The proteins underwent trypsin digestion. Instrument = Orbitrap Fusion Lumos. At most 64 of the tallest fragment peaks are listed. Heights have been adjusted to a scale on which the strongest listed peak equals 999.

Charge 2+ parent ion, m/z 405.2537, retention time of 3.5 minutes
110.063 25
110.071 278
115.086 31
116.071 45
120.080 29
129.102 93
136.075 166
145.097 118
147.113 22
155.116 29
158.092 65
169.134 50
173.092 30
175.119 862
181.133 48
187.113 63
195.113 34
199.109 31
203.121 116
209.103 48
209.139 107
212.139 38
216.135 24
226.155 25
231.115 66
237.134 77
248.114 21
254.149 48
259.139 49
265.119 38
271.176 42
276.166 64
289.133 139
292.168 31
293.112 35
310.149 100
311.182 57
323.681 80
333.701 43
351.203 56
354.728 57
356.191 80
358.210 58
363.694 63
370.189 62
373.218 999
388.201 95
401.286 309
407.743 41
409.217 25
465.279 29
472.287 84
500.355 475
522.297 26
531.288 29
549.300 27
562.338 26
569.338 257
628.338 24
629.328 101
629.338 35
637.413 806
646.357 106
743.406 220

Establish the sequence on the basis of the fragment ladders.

The precursor has m/z 405.2537 and charge 2+, which gives a neutral mass of 808.493 Da.

The y ions, taken from the C-terminus, build up from water plus a proton (19.018):
y1 175.119: +156.101 = R
y3 401.286: +226.167 = a gap consistent with L/I + L/I
y4 500.355: +99.069 = V
y5 637.413: +137.058 = H
MH+ - last y ion: 172.09 = a mass that would fit A + T

Beginning at a proton (1.007), read the b ions from the N-terminus:
b2 173.092: +172.085 = a mass that would fit A + T
b3 310.149: +137.057 = H
b4 409.217: +99.068 = V
b5 522.297: +113.080 = L/I
MH+ less water exceeds the last b ion by 269.19, corresponding to a mass that would fit L/I + R

From b 522.297, y 175.119 and the neutral mass: 113.09 = L/I

From these steps alone: [172.085]HVLLR. L stands for leucine or isoleucine, which have the same mass.

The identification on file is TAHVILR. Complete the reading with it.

The gap of 172.085 is TA, calculated 172.085.
The whole peptide comes to 808.492 Da, against 808.493 measured.

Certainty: 0.99
Peaks accounted for: {"175.119": "y1", "637.413": "y5", "500.355": "y4", "401.286": "y3", "110.071": "imm. H", "145.097": "a2", "209.139": "internal HV-CO", "310.149": "b3", "237.134": "internal HV", "158.092": "y1-NH3", "354.728": "y6++", "209.103": "internal AH", "271.176": "y2-NH3", "173.092": "b2", "522.297": "b5", "409.217": "b4"}